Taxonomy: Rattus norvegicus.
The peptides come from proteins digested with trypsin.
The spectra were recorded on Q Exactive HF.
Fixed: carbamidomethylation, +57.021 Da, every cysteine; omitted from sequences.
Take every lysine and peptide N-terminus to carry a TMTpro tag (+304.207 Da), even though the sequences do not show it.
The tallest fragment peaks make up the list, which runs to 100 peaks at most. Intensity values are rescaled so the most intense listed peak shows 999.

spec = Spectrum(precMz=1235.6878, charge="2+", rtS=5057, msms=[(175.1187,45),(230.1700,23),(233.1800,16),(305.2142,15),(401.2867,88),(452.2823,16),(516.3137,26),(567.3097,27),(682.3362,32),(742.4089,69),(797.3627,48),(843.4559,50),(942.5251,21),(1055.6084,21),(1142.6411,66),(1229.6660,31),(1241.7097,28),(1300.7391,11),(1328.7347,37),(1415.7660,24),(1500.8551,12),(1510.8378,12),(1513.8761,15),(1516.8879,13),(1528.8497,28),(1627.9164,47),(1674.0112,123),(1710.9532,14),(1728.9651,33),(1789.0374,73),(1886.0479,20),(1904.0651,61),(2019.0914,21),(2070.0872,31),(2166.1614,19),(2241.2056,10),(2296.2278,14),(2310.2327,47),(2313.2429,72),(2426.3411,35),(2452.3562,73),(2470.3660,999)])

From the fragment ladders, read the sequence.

A neutral mass of 2469.361 Da follows from the precursor at m/z 1235.6878 with charge 2+.

y series, read from the C-terminus, beginning at water plus a proton (19.018):
y1 175.1187: +156.1009 = R
y3 401.2867: +226.1680 = possibly L/I + L/I
y4 516.3137: +115.0270 = D
y6 742.4089: +226.0952 = perhaps E + P (order unknown)
y7 843.4559: +101.0470 = T
y8 942.5251: +99.0692 = V
y9 1055.6084: +113.0833 = L/I
y10 1142.6411: +87.0327 = S
y11 1241.7097: +99.0686 = V
y12 1674.0112: +432.3015 = K(+304.21)
y13 1789.0374: +115.0262 = D
y14 1904.0651: +115.0277 = D
y15 2019.0914: +115.0263 = D
The gap from the last y ion to the whole peptide (MH+) is 451.28, which corresponds to F with the terminal +304.21

b series, read from the N-terminus, beginning at a proton (1.007):
b1 452.2823: +451.2750 = F with the terminal +304.21
b2 567.3097: +115.0274 = D
b3 682.3362: +115.0265 = D
b4 797.3627: +115.0265 = D
b5 1229.6660: +432.3033 = K(+304.21)
b6 1328.7347: +99.0687 = V
b7 1415.7660: +87.0313 = S
b8 1528.8497: +113.0837 = L/I
b9 1627.9164: +99.0667 = V
b10 1728.9651: +101.0487 = T
b? 2070.0872: +341.1221 = unidentified residues
Last b ion to whole peptide (MH+, less water): 382.27 = unidentified residues

Partial sequence: FDDDKVSLVT[gap 226.0952]D[gap 226.1680]R. I and L are not distinguished.

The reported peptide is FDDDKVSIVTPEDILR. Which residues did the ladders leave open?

226.0952 Da is PE, whose residues add up to 226.095.
226.1680 Da is IL, whose residues add up to 226.168.
Total: 2469.361 Da calculated, 2469.361 Da from the precursor.

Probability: 99%
Explained peaks:
ion	m/z
y1	175.1187
intact tag	305.2142
y3	401.2867
b1	452.2823
y4	516.3137
b2	567.3097
b3	682.3362
y6	742.4089
b4	797.3627
y7	843.4559
y8	942.5251
y9	1055.6084
y10	1142.6411
b5	1229.6660
y11	1241.7097
a6	1300.7391
b6	1328.7347
b7	1415.7660
a8	1500.8551
b8-H2O	1510.8378
b8	1528.8497
b9	1627.9164
y12	1674.0112
b10-H2O	1710.9532
b10	1728.9651
y13	1789.0374
y14-H2O	1886.0479
y14	1904.0651
y15	2019.0914
b13	2070.0872
b14-NH3	2166.1614
prec	2470.3660